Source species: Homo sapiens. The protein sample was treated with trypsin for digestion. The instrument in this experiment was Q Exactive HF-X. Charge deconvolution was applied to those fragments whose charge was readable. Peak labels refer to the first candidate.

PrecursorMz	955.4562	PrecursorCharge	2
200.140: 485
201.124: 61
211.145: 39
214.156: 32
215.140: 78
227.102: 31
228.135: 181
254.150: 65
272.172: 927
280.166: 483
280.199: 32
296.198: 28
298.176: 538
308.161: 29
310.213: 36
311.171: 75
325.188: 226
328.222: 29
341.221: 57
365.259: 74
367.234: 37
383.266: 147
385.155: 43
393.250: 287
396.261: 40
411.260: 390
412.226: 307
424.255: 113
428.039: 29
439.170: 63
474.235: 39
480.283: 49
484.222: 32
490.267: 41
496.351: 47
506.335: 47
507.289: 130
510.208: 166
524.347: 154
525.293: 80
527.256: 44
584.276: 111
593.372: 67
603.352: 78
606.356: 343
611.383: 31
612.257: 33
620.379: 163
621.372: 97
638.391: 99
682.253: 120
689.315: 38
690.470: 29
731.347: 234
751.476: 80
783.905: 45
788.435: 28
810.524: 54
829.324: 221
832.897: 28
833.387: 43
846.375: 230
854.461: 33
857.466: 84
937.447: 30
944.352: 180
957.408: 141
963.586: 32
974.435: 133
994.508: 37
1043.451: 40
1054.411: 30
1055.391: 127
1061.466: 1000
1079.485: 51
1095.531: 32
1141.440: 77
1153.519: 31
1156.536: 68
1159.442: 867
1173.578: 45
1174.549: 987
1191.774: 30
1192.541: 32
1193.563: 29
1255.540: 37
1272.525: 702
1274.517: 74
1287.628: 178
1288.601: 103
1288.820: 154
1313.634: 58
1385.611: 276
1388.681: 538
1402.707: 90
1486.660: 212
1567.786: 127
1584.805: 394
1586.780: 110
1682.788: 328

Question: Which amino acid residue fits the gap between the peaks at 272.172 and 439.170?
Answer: For a gap of 166.998, the match is serine (S) with phosphorylation, with residue mass 166.998.

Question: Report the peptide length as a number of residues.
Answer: The peptide has 17 residues.

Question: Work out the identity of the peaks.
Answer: a2 = 200.140, int VT = 201.124, int LP = 211.145, int TI = 215.140, b2 = 228.135, y2 = 272.172, int PVT-18 = 280.166, int PVT = 298.176, b3-17 = 308.161, int LPV = 310.213, b3 = 325.188, int TII = 328.222, a4 = 396.261, int LPVT = 411.260, y4-98 = 412.226, b4 = 424.255, y3 = 439.170, b5-18 = 507.289, y4 = 510.208, int PVTII = 524.347, y5-98 = 527.256, y6-98 = 584.276, int PVTIIS = 611.383, b6-18 = 620.379, b6-18 isotope = 621.372, b6 = 638.391, y6 = 682.253, y7-98 = 731.347, b7 = 751.476, y7 = 829.324, y15-17(2+) = 833.387, y8-98 = 846.375, y8 = 944.352, y9-98 = 974.435, y9-17 = 1055.391, y10-98 = 1061.466, y10-18 = 1141.440, y10 = 1159.442, y11-98 = 1174.549, y11 = 1272.525, y12-98 = 1287.628, y12 = 1385.611, y13-98 = 1388.681, y13 = 1486.660, y15-98 = 1584.805, y15 = 1682.788

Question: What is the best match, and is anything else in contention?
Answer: NLPVTIISQDFGDAS[+79.9663]PR (firm, 99%)

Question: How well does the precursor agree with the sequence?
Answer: The calculated m/z equals 955.4564; accordingly, the error equals -0.2 ppm.

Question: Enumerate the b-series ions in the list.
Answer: b2, b3, b4, b6 and b7.